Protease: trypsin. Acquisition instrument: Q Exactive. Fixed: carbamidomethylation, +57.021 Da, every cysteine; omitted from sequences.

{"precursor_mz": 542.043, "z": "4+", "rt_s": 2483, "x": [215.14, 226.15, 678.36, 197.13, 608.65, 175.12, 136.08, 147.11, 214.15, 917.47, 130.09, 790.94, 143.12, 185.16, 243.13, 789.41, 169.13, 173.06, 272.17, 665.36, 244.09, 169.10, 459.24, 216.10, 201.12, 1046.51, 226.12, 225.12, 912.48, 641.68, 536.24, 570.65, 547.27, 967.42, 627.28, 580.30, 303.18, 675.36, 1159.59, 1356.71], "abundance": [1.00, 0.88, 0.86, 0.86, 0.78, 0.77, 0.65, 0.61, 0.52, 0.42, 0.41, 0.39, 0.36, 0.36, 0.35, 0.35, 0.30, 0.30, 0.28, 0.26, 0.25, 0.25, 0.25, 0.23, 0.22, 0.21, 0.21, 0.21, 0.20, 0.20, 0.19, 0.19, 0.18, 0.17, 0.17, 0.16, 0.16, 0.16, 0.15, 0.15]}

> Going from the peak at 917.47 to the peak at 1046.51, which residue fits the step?
The residue matching the gap of 129.04 is glutamate (E), residue mass 129.04.

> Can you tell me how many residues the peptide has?
Number of residues: 21.

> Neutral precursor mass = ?
The neutral mass is 2164.143 Da, from (m/z − 1.00728) × 4.

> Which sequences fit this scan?
ELVDGAPKPVLEGANKEAAEK
Confidence: 0.99

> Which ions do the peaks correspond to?
130.09 (y1-NH3) | 147.11 (y1) | 169.10 (internal AP) | 169.13 (internal PV-CO) | 173.06 (internal DG) | 197.13 (internal PV) | 215.14 (a2) | 225.12 (b2-H2O) | 226.12 (internal GAP) | 226.15 (internal PK) | 243.13 (b2) | 244.09 (internal DGA) | 459.24 (y9 2+) | 547.27 (y5) | 580.30 (y11 2+) | 608.65 (y18 3+) | 641.68 (y19 3+) | 675.36 (y6) | 678.36 (y13 2+) | 789.41 (y7) | 790.94 (y15 2+) | 912.48 (y18 2+) | 917.47 (y9) | 1046.51 (y10) | 1159.59 (y11)

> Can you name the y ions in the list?
y1, y5, y6, y7, y9, y10, y11, y13, y15, y18 and y19.

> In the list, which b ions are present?
b2.

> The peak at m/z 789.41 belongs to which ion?
At m/z 789.41 the ion is y7, which denotes the last 7 residues (NKEAAEK), charge 1+.